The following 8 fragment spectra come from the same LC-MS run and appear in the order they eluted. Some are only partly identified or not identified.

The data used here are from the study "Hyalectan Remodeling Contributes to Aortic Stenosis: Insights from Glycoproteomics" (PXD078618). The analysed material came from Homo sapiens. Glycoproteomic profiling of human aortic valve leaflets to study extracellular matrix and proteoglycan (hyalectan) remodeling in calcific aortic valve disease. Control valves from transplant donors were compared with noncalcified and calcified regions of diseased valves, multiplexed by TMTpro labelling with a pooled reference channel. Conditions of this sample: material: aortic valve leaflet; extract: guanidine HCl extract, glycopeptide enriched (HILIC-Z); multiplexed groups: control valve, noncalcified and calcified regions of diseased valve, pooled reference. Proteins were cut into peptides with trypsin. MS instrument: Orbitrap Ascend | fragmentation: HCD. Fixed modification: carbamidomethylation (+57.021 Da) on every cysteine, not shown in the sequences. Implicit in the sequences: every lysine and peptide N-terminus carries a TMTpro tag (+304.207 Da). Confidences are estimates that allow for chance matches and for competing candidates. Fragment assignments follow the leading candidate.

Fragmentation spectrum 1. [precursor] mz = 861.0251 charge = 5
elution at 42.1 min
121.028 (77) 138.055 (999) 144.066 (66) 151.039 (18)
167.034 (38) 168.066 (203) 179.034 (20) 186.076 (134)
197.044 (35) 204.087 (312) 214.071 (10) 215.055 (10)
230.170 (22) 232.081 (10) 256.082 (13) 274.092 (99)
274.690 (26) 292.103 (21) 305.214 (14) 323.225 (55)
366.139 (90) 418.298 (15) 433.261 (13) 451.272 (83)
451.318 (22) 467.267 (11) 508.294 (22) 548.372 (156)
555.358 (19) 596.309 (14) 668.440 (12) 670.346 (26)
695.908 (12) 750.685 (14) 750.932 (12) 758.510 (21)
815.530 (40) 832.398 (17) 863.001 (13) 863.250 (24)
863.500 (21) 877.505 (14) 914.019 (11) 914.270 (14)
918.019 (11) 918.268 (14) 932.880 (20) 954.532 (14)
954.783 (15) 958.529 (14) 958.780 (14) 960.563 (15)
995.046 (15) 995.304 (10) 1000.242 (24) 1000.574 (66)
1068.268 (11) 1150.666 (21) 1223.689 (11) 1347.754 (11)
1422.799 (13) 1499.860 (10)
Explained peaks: no assignments
ID: unassigned

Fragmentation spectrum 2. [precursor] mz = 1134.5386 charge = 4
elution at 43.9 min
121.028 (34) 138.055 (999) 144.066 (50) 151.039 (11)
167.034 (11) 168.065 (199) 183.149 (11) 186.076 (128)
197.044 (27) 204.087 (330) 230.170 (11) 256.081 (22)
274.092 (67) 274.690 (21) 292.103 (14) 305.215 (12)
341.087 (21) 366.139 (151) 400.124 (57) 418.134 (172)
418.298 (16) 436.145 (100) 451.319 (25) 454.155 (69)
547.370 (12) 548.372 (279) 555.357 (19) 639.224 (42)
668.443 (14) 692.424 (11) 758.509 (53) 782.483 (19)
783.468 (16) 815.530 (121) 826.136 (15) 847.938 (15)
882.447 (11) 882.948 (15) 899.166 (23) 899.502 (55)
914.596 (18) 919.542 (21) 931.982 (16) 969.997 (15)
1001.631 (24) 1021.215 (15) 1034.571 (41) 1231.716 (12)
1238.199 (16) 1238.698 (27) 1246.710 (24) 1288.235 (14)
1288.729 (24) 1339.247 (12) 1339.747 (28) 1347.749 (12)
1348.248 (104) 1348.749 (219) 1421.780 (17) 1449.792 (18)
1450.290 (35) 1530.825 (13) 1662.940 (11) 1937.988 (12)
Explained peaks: no assignments
ID: none found

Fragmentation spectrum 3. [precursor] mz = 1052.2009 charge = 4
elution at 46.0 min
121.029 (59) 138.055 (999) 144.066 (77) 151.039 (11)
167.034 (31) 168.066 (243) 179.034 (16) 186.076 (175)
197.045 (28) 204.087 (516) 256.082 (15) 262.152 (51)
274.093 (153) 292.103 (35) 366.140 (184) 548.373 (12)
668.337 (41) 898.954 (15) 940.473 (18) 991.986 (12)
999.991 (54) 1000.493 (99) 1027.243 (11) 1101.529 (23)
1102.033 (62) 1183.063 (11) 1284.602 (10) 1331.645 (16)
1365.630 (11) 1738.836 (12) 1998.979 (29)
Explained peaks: no assignments
ID: unidentified

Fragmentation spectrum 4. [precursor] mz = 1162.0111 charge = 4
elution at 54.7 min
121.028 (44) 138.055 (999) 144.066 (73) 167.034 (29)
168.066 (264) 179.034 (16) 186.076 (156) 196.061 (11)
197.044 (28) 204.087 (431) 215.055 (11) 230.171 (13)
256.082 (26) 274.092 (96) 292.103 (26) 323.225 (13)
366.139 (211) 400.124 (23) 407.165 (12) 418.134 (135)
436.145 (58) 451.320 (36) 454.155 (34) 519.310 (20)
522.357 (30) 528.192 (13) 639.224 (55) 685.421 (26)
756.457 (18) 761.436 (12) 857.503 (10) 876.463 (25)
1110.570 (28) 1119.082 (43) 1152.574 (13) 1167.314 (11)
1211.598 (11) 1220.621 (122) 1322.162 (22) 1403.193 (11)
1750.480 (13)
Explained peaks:
  138.055 HexNAc fragment oxonium
  204.087 HexNAc oxonium
  168.066 HexNAc-2H2O oxonium
  366.139 HexHexNAc oxonium
  186.076 HexNAc-H2O oxonium
  1220.621 Y1++
  274.092 NeuAc-H2O oxonium
  144.066 HexNAc fragment oxonium
  1119.082 Y0++
  451.320 y1
  522.357 y2
  685.421 y3
  292.103 NeuAc oxonium
  876.463 b5
  1322.162 Y2++
  519.310 b2
  756.457 y4
  1152.574 b7
  528.192 Hex2HexNAc oxonium
  761.436 b4
  1403.193 Y3++
  857.503 y5
ID: VDLEDFEN[+2407.8518]NTAYAK (confidence 90%)
Mods: an N-glycan of composition HexNAc5Hex5NeuAc2 on N8
Precursor error: +2.7 ppm
Protein's organism: Homo sapiens
Stretches of unproven order: V1-D2, L3-E4, F6-E7

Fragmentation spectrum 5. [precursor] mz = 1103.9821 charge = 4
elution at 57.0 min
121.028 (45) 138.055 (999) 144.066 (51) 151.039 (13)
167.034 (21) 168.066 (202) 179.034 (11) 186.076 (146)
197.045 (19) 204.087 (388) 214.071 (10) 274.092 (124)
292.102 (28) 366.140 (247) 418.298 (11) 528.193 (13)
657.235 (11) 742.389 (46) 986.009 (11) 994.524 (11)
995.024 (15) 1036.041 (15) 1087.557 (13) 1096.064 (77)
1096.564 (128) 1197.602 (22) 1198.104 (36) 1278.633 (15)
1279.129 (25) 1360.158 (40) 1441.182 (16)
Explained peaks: no assignments
ID: unknown

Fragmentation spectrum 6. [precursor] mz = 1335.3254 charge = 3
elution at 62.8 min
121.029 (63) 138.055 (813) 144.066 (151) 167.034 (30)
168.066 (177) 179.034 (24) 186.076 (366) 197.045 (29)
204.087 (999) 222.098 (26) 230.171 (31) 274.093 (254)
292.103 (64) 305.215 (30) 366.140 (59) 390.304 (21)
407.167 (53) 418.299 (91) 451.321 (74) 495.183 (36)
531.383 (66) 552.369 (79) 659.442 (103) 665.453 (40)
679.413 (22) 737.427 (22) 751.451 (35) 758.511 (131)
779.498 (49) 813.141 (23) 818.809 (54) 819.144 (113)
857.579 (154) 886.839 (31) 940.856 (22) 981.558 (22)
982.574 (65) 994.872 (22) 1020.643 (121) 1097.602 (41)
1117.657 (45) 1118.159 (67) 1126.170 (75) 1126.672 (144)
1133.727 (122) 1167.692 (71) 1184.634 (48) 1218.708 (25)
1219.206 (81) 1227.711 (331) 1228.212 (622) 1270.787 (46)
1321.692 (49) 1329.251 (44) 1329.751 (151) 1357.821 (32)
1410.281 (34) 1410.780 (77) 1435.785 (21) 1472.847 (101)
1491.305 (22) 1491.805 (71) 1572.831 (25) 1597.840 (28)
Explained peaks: no assignments
ID: no confident match

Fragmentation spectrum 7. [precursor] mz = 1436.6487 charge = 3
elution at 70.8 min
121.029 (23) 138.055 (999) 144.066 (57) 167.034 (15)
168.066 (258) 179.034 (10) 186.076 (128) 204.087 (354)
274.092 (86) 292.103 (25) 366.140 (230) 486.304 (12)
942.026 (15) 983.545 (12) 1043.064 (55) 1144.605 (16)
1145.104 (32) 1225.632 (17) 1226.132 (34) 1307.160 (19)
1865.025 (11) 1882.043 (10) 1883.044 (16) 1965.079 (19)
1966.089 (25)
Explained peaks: no assignments
ID: no reliable match

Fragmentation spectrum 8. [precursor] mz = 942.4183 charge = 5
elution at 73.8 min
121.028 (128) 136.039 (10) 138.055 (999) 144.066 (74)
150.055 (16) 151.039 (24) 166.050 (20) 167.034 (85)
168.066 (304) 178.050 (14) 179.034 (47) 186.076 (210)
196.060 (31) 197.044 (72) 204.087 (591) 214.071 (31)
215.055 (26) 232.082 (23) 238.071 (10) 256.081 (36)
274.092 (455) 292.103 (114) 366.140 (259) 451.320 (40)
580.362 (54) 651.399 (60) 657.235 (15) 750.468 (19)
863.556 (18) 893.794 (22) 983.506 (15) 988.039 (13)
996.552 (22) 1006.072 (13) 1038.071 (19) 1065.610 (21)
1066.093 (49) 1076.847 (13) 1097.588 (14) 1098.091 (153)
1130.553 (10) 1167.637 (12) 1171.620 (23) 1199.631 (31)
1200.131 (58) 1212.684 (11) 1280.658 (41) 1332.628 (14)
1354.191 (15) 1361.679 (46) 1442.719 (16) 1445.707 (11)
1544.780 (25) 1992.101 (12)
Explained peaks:
  138.055 HexNAc fragment oxonium
  204.087 HexNAc oxonium
  274.092 NeuAc-H2O oxonium
  168.066 HexNAc-2H2O oxonium
  366.140 HexHexNAc oxonium
  186.076 HexNAc-H2O oxonium
  1098.091 Y1++
  292.103 NeuAc oxonium
  144.066 HexNAc fragment oxonium
  651.399 y3
  1200.131 Y2++ isotope
  580.362 y2
  1361.679 Y4++
  1280.658 Y3++
  451.320 y1
  1199.631 Y2++
  996.552 Y0++
  1065.610 y7
  750.468 y4
  863.556 y5
  1442.719 Y5++
  657.235 HexHexNAcNeuAc oxonium
  1992.101 Y0
  1212.684 y8
ID: NM[+15.9949]TLFSDLVAEK carrying about 2716 Da of N-glycan of unsettled composition (confidence 90%)